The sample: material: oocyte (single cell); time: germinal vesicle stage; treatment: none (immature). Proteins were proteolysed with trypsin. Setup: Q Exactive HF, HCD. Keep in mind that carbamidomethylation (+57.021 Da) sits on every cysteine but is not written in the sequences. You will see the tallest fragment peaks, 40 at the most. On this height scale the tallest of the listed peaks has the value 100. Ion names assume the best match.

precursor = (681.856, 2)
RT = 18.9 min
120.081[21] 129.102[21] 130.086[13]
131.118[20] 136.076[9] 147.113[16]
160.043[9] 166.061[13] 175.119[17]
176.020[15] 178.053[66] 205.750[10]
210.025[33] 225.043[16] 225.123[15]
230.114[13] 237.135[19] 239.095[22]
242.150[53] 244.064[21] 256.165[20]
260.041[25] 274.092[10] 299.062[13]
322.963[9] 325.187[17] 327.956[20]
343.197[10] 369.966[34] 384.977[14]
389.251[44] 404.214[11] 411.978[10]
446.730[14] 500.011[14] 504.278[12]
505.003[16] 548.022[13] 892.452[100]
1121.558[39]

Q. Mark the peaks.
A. y8 892.452, b2 242.150, y3 389.251, y10 1121.558, b3-H2O 325.187, y1 175.119, b2-NH3 225.123, y8++ 446.730, y4 504.278, b3 343.197, immonium Y 136.076

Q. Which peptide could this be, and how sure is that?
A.
1) IQTQPGYAN(+0.98)TLR | 99%

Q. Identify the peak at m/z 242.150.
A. For m/z 242.150, the assignment is b2: the first 2 residues (IQ), charge 1+.

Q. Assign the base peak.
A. At m/z 892.452: y8, corresponding to the last 8 residues (PGYANTLR), charge 1+.

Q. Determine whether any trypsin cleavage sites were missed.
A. No.

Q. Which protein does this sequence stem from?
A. Solute carrier family 25 member 3 (SLC25A3, Q00325), residues 190 to 201.